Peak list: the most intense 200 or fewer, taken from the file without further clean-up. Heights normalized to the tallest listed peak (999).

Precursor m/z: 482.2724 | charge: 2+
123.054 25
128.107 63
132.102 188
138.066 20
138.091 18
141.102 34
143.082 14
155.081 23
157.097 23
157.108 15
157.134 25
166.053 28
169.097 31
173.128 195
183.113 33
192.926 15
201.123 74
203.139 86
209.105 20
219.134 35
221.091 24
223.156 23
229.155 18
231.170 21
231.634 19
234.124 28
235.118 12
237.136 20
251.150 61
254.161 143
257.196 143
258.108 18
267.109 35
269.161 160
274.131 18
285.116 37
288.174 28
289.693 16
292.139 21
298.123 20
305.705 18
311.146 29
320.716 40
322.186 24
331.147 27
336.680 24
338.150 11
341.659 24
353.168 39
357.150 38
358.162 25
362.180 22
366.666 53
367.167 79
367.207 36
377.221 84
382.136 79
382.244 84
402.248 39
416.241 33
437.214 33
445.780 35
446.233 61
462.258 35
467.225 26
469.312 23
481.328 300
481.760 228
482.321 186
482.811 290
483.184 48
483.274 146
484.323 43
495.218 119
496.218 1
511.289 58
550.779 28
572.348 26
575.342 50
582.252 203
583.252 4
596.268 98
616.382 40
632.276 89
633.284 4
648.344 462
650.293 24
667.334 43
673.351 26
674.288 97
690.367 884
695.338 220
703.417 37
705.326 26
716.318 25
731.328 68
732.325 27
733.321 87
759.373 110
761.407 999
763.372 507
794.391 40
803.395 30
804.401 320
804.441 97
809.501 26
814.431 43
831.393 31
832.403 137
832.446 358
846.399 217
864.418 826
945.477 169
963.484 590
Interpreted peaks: 132.102 (y1); 203.139 (y2); 231.634 (b4++); 237.136 (b2-NH3); 254.161 (b2); 258.108 (int(DAA)); 288.174 (b5++); 322.186 (int(HAL)); 336.680 (b6-H2O++); 437.214 (int(HALD)); 462.258 (b4); 575.342 (b5); 690.367 (b6); 761.407 (b7); 814.431 (b8-H2O); 832.446 (b8)
Hits: {"RPHALDAAL": "99%"}
Modified residues: none
Calculated mass: 962.5298 Da
Matched intensity: 26%
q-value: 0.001
Species: Homo sapiens
Measured neutral mass: 962.530 Da

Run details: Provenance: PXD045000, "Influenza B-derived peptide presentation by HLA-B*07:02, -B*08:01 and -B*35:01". The sample material stems from Homo sapiens. Experimental condition: strain: C1R.B*07:02; material: B-lymphoblastoid cells; genotype: transfected with HLA-B*07:02; treatment: uninfected; extract: HLA class I peptides immunopurified with W6/32 antibody; fraction: pool 5. Proteolytic digestion was not part of the sample preparation. Recorded on Q Exactive.